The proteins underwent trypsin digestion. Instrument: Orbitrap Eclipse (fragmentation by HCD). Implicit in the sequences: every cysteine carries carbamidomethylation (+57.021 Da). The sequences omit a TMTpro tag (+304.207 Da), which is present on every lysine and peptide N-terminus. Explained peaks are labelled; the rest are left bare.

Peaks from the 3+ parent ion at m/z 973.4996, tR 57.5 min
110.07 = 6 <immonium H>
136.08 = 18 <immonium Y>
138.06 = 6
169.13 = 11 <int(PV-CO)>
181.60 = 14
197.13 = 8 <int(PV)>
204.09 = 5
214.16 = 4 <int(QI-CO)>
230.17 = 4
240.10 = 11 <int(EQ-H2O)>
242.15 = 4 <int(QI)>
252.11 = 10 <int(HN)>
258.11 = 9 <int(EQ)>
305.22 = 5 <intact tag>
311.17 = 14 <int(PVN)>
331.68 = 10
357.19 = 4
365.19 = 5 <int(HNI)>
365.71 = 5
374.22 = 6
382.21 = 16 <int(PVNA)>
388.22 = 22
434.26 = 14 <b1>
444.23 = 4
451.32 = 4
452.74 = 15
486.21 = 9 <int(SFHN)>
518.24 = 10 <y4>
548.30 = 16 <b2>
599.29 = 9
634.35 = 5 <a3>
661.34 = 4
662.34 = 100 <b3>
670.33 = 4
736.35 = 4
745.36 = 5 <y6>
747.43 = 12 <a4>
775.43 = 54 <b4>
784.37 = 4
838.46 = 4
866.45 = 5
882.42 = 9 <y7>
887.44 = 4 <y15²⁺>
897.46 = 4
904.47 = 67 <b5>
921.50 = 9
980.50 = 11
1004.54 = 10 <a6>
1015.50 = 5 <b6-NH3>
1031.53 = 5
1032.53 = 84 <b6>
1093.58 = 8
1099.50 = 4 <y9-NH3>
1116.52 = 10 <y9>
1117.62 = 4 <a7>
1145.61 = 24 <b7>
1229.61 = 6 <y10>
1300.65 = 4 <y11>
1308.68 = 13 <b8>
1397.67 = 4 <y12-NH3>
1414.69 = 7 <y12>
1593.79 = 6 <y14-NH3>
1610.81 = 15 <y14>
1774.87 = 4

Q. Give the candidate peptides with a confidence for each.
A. ENNIEQIYPVNAISFHNIHNTF
Est. probability: 0.99

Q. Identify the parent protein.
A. Mitotic checkpoint protein BUB3 (Bub3, Q9WVA3), residues 228 to 249.

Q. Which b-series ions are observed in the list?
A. b1, b2, b3, b4, b5, b6, b7 and b8.

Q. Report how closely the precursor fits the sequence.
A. The error is +3.0 ppm, given a calculated m/z of 973.4967.

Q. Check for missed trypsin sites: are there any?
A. No missed cleavages.